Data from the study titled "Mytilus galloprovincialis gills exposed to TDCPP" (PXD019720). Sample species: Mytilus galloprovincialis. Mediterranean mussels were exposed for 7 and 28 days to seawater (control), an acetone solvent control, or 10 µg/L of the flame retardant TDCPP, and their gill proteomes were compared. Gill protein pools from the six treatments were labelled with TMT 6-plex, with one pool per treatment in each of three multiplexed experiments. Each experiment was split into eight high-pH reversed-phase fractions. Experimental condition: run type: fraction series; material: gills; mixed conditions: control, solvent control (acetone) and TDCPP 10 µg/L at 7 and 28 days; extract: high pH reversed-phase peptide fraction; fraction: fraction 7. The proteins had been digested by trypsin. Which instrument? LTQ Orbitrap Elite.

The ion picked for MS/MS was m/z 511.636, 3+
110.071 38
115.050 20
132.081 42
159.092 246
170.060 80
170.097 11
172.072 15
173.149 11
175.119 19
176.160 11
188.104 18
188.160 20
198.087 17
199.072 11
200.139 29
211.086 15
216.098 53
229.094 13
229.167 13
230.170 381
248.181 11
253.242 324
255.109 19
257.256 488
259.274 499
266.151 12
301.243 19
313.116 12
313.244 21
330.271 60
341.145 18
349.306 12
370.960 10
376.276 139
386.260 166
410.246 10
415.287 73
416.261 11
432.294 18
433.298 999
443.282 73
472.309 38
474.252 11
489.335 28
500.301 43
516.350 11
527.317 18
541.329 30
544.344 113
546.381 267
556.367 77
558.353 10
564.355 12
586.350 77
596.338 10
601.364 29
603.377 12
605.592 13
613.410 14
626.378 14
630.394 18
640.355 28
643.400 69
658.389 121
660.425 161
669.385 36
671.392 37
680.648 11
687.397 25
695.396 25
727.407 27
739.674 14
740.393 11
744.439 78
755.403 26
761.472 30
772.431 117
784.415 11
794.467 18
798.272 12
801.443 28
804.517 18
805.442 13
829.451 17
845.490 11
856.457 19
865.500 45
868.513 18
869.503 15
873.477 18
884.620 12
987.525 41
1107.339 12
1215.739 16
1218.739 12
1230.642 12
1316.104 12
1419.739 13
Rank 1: WK[TMT6plex]GGNTNIGK[TMT6plex] - 99%
Share of listed intensity explained: 53%
Cleavages seen: 8 of 9
Measured neutral mass: 1531.886 Da
Order not shown by the fragments: W1-K2
Fragment annotation: int. GG at 115.050; imm W at 159.092; int. GN at 172.072; int. NT-CO at 188.104; int. NT-H2O at 198.087; int. NT at 216.098; int. GGN at 229.094; cleaved tag at 230.170; y1 at 376.276; y2-H2O at 415.287; y2 at 433.298; int. K[TMT6plex]GG at 472.309; a2 at 516.350; b2-NH3 at 527.317; b2 at 544.344; y3 at 546.381; int. K[TMT6plex]GGN at 586.350; b3 at 601.364; a4 at 630.394; y4-NH3 at 643.400; b4 at 658.389; y4 at 660.425; y5-NH3 at 744.439; b5-NH3 at 755.403; y5 at 761.472; b5 at 772.431; a6 at 845.490; b6-NH3 at 856.457; b6 at 873.477; b7 at 987.525